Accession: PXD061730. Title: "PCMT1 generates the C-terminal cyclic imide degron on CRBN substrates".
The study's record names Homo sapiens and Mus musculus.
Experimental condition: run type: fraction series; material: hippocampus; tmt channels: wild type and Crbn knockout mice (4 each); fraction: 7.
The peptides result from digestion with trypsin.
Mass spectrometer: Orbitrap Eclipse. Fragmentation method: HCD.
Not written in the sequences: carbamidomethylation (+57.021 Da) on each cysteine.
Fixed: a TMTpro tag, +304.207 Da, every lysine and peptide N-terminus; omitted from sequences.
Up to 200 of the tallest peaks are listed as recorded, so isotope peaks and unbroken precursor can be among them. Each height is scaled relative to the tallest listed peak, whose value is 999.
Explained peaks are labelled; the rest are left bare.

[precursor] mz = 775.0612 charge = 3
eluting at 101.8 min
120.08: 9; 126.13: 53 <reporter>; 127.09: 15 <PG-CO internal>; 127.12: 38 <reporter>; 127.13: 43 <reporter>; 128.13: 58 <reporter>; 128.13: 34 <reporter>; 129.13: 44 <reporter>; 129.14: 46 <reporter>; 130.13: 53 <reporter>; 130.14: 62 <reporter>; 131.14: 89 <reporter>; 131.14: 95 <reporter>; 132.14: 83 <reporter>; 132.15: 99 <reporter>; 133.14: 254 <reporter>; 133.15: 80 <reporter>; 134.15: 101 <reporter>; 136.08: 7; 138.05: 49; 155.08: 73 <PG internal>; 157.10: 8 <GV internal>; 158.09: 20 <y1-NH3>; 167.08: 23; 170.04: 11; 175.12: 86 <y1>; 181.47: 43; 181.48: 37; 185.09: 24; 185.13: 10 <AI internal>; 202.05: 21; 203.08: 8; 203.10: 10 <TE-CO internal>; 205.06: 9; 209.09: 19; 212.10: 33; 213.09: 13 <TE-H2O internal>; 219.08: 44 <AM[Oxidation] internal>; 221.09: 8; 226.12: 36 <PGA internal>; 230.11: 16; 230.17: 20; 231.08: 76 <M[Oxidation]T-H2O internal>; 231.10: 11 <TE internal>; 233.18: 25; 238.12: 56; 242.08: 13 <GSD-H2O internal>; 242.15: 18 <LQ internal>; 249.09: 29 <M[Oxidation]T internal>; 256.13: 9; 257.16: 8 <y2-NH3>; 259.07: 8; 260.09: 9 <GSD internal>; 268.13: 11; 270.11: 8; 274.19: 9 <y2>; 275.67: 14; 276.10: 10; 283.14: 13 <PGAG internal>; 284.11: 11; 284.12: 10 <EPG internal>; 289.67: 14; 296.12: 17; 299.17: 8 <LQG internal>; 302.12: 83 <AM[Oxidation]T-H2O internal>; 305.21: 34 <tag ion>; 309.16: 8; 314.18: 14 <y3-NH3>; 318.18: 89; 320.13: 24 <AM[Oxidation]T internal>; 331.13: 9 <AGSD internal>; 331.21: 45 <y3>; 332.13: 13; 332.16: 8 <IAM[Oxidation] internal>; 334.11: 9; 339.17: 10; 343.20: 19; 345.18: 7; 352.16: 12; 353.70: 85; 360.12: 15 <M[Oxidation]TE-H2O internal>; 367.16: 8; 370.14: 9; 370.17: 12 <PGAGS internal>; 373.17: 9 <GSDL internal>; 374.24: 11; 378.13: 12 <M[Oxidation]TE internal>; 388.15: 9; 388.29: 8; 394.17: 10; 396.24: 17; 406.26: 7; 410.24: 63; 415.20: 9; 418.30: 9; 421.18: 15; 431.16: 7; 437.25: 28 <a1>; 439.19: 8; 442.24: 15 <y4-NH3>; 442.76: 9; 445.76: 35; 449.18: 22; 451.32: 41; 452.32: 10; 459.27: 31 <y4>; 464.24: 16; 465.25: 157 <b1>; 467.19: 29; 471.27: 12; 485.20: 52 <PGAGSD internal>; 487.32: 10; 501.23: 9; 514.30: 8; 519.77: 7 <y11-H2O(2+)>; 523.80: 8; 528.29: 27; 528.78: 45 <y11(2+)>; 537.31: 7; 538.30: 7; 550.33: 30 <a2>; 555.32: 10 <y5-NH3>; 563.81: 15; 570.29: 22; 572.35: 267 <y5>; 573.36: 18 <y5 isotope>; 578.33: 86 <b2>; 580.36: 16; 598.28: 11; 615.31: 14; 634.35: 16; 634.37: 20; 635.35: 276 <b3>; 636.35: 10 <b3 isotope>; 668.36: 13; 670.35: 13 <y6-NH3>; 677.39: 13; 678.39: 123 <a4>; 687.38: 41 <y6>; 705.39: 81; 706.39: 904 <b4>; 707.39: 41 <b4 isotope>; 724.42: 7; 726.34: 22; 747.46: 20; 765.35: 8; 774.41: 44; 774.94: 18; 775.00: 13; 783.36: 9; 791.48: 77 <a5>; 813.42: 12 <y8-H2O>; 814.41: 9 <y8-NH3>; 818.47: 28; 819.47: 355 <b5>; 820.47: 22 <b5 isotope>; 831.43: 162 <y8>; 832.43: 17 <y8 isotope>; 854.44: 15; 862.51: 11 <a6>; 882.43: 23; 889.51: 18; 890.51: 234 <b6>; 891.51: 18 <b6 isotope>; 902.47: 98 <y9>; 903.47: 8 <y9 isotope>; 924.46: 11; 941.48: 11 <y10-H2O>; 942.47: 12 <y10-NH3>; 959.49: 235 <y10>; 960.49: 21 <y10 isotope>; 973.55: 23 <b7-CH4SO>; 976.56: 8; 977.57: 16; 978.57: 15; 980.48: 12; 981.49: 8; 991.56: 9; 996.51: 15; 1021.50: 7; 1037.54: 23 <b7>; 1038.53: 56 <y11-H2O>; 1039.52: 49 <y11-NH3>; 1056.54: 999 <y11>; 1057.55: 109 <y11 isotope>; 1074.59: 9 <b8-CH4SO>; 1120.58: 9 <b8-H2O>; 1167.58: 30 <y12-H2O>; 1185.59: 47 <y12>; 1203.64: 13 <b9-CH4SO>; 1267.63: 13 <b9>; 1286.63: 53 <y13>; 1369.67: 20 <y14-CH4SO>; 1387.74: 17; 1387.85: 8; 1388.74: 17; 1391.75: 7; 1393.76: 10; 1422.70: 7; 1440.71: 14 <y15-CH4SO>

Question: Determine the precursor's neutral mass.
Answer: Subtract 1.00728 from the m/z and multiply the result by 3: 2322.162 Da.

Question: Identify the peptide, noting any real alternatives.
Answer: CIGAIAM[Oxidation]TEPGAGSDLQGVR [99%]

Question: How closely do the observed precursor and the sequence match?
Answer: Taking 775.0617 as the calculated m/z, the error equals -0.6 ppm.